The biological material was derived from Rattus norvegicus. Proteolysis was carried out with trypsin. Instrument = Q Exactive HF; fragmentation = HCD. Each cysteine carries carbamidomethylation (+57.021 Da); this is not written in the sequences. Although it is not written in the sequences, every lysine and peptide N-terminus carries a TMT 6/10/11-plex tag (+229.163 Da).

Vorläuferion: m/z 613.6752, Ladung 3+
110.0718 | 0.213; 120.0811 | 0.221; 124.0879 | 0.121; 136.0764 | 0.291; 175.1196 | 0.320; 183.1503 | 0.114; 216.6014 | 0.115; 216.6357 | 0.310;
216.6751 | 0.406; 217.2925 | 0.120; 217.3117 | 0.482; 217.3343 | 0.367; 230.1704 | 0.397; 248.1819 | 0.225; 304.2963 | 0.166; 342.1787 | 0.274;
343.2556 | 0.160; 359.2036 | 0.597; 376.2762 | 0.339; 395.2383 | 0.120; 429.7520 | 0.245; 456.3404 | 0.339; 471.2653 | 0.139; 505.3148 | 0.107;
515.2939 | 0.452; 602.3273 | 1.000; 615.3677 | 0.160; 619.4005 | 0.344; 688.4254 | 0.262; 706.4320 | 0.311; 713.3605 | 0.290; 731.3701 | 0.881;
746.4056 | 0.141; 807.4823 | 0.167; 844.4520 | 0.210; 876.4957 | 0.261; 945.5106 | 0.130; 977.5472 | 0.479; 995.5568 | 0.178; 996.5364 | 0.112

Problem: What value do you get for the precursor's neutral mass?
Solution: Using (m/z − 1.00728) × 3, the mass is 1838.004 Da.

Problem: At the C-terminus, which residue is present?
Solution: Arginine [R].

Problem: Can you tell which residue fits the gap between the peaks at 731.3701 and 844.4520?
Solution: Gap: 113.0819 | Match: leucine or isoleucine (L/I) | Residue mass: 113.0841

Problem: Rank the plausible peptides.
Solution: {"LIYSTSTLESGVPSR": "confident, 99%"}

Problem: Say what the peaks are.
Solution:
ion	m/z
imm Y	136.08
y1	175.12
whole tag	230.17
y3-NH3	342.18
b1	343.26
y3	359.20
b2	456.34
y5	515.29
y6	602.33
b3	619.40
b4-H2O	688.43
b4	706.43
y7-H2O	713.36
y7	731.37
b5	807.48
y8	844.45
b6-H2O	876.50
y9	945.51
b7-H2O	977.55
b7	995.56

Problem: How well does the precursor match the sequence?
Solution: By calculation the m/z is 613.6736, which means an error of +2.7 ppm.

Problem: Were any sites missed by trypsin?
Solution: No missed cleavages.

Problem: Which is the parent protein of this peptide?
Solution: Ig-like domain-containing protein (A0ABK0LI92), residues 61 to 75.

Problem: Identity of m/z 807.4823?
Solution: The peak at m/z 807.4823 belongs to b5, i.e. the first 5 residues (LIYST), charge 1+.